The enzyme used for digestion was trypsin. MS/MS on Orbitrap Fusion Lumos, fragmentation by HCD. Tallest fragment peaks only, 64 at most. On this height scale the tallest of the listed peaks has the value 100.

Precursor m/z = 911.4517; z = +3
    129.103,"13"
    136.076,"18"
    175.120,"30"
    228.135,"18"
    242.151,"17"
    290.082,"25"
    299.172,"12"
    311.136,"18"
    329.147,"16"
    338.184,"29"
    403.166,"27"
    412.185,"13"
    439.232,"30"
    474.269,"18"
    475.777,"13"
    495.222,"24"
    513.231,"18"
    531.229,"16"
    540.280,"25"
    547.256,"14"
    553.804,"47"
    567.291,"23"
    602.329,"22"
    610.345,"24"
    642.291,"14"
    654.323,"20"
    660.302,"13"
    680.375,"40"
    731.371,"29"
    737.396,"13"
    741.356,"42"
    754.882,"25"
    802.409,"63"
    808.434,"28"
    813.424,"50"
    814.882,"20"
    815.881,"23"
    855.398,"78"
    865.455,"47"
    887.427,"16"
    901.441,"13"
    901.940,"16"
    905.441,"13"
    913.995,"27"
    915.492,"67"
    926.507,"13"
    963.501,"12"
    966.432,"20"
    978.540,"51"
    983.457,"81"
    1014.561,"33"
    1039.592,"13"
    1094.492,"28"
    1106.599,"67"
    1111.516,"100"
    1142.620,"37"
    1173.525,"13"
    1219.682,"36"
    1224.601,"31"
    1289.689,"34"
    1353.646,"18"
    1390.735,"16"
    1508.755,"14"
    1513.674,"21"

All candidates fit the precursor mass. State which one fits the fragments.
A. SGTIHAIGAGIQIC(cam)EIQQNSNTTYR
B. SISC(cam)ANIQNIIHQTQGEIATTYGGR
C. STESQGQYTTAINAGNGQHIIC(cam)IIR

Select A (SGTIHAIGAGIQIC(cam)EIQQNSNTTYR).

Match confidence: 0.99
Annotated peaks:
136.076 → immonium Y
175.120 → y1+
242.151 → internal-IQ
290.082 → internal-C(cam)E
299.172 → internal-GIQ
338.184 → y2+
403.166 → internal-IC(cam)E
439.232 → y3+
531.229 → internal-QIC(cam)E
540.280 → y4+
547.256 → y9-H2O++
553.804 → b12++
567.291 → b6+
610.345 → b13++
654.323 → y5+
680.375 → b7+
737.396 → b8+
741.356 → y6+
754.882 → b15++
808.434 → b9+
855.398 → y7+
865.455 → b10+
966.432 → y8-NH3+
978.540 → b11+
983.457 → y8+
1094.492 → y9-NH3+
1106.599 → b12+
1111.516 → y9+
1219.682 → b13+
1224.601 → y10+
1353.646 → y11+
1508.755 → b15+
1513.674 → y12+